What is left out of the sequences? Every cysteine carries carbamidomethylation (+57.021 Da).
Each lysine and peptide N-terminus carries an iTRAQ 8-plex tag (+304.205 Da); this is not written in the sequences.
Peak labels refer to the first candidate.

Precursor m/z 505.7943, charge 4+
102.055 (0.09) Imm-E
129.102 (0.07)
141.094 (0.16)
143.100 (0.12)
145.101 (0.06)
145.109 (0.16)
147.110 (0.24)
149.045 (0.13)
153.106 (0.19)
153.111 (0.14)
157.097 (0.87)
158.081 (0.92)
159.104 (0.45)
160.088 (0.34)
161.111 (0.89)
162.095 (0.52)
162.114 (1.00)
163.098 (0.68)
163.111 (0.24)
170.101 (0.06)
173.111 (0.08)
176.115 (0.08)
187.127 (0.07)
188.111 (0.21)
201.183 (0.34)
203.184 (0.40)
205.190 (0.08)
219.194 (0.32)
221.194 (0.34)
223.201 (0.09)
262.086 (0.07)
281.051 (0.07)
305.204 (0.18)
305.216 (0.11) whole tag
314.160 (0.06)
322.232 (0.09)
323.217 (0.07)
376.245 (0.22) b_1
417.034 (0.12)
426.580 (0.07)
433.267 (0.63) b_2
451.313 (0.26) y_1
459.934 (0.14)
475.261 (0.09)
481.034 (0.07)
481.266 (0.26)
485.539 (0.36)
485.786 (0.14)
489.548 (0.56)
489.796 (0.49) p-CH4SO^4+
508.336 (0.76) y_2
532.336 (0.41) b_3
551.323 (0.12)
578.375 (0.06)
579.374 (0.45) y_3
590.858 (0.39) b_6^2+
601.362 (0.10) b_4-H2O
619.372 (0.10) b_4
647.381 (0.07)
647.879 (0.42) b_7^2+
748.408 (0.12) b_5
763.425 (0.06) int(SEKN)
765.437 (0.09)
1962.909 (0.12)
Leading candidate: AGVSEKNM[+15.9949]AGK
Est. probability: 0.99
Monoisotopic mass: 2019.1551 Da

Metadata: The sample originates from Phaeodactylum tricornutum. The sample: material: cells; fraction: fraction 1. Mass spectrometer used: LTQ Orbitrap Velos.